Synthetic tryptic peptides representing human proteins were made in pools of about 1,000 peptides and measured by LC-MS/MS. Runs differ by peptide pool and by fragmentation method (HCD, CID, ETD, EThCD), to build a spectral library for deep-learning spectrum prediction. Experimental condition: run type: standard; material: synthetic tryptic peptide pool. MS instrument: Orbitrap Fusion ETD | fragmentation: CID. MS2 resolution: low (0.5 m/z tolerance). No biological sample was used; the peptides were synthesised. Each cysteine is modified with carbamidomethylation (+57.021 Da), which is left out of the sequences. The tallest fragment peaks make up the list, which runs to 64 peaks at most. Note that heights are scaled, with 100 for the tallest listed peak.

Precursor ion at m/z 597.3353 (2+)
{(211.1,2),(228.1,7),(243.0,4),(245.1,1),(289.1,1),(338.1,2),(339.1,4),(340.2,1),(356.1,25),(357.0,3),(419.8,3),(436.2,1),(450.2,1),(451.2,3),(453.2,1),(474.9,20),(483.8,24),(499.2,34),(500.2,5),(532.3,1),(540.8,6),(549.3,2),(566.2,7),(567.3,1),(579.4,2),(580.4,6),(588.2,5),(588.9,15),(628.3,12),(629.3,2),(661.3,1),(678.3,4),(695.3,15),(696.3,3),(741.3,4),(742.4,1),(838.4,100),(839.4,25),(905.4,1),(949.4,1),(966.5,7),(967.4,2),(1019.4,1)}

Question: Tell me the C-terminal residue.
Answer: R (arginine).

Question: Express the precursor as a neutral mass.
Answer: It is 1192.656 Da, since (m/z − 1.00728) × 2 gives that value.

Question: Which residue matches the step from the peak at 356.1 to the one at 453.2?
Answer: The two peaks differ by 97.1; this matches proline (P), residue mass 97.1.

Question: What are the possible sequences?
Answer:
1. INQPIEPLNR | high, 99%

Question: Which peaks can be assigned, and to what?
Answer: 211.1 is b2-NH3 | 228.1 is b2 | 289.1 is y2 | 338.1 is b3-H2O | 339.1 is b3-NH3 | 356.1 is b3 | 357.0 is b3 M+1 | 419.8 is y7++ | 436.2 is b4-NH3 | 453.2 is b4 | 474.9 is y8-H2O++ | 483.8 is y8++ | 499.2 is y4 | 500.2 is y4 M+1 | 540.8 is y9++ | 549.3 is b5-NH3 | 566.2 is b5 | 567.3 is b5 M+1 | 588.2 is precursor-H2O++ | 628.3 is y5 | 629.3 is y5 M+1 | 678.3 is b6-NH3 | 695.3 is b6 | 696.3 is b6 M+1 | 741.3 is y6 | 742.4 is y6 M+1 | 838.4 is y7 | 839.4 is y7 M+1 | 905.4 is b8 | 966.5 is y8 | 967.4 is y8 M+1

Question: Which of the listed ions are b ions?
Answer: b2, b3, b4, b5, b6 and b8.

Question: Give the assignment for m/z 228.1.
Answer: What appears at m/z 228.1 is b2, namely the first 2 residues (IN), charge 1+.

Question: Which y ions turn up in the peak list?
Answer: y2, y4, y5, y6, y7, y8 and y9.